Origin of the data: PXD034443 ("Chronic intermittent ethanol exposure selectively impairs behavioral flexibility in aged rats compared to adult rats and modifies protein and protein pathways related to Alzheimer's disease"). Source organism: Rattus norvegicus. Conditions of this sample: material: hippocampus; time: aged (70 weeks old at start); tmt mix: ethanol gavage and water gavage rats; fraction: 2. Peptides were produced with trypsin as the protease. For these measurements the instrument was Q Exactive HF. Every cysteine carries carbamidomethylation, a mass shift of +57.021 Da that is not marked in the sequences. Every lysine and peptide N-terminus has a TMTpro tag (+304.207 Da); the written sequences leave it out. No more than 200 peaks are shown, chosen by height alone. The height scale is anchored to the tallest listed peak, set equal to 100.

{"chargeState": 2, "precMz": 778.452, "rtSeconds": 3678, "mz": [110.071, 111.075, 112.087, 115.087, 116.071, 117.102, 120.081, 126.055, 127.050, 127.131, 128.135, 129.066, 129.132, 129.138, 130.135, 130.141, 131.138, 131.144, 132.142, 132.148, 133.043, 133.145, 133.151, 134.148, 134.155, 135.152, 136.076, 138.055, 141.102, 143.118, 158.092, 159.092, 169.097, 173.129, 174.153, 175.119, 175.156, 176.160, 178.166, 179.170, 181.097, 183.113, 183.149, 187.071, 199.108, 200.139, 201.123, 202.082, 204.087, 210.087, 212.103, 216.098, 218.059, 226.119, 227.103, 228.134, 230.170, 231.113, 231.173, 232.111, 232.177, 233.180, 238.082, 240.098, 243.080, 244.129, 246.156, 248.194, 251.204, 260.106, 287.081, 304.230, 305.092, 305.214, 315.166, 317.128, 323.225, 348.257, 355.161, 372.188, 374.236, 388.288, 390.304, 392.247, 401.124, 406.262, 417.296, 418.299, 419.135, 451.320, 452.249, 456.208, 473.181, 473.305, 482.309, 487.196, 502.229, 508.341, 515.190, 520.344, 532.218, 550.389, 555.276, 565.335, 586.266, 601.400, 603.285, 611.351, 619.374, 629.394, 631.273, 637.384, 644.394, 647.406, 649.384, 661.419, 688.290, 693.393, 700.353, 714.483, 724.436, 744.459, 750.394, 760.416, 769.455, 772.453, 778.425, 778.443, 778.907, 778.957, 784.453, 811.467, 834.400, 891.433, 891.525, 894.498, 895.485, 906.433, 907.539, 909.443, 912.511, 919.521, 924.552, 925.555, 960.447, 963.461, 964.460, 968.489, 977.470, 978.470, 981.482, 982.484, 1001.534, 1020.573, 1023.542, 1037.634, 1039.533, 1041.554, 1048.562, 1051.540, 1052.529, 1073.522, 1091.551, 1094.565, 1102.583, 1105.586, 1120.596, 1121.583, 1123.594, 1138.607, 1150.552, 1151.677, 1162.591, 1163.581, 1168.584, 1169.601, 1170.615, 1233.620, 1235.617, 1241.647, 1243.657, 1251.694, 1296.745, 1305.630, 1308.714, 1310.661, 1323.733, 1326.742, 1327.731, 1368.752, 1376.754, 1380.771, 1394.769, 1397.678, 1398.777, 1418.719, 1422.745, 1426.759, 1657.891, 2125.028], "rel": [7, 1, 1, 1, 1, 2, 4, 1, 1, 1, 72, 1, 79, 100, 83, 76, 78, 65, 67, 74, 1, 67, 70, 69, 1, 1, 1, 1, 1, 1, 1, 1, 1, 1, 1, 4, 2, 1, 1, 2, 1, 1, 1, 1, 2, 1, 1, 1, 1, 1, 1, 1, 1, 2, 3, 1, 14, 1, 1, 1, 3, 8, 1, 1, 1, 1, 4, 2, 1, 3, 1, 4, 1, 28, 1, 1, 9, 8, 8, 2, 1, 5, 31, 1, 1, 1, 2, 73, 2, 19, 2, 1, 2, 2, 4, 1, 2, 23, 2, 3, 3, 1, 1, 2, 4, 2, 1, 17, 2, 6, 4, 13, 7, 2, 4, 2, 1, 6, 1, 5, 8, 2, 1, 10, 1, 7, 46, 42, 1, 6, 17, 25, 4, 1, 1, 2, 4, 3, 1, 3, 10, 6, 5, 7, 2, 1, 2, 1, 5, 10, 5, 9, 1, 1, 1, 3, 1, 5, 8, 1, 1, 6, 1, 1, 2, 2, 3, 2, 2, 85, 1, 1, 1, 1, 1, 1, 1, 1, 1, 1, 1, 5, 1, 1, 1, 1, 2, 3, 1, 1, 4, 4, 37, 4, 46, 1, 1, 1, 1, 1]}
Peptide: LPEQFEGK (prob. 0.99)
Chemical formula: C59[13C]14H116N12[15N]4O20
Matched intensity: 70%
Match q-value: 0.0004
Peak annotations: 451.32 [y(1)] | 508.34 [y(2)] | 637.38 [y(3)] | 784.45 [y(4)] | 912.51 [y(5)] | 1041.55 [y(6)] | 1138.61 [y(7)] | 418.30 [b(1)] | 644.39 [b(3)] | 772.45 [b(4)] | 919.52 [b(5)] | 1048.56 [b(6)] | 1105.59 [b(7)] | 619.37 [y(3)-H2O] | 894.50 [y(5)-H2O] | 895.49 [y(5)-NH3] | 1023.54 [y(6)-H2O] | 1120.60 [y(7)-H2O] | 1121.58 [y(7)-NH3] | 390.30 [a(1)] | 744.46 [a(4)] | 891.53 [a(5)] | 1020.57 [a(6)] | 769.46 [parent-H2O^2] | 187.07 [EG internal] | 199.11 [PE-CO internal] | 227.10 [PE internal] | 355.16 [PEQ internal] | 502.23 [PEQF internal] | 631.27 [PEQFE internal] | 688.29 [PEQFEG internal] | 120.08 [immonium F] | 305.21 [cleaved tag] | 127.13 [reporter] | 128.14 [reporter] | 129.13 [reporter] | 129.14 [reporter] | 130.14 [reporter] | 130.14 [reporter] | 131.14 [reporter] | 131.14 [reporter] | 132.14 [reporter] | 132.15 [reporter] | 133.15 [reporter] | 133.15 [reporter] | 134.15 [reporter] | 134.16 [reporter] | 135.15 [reporter]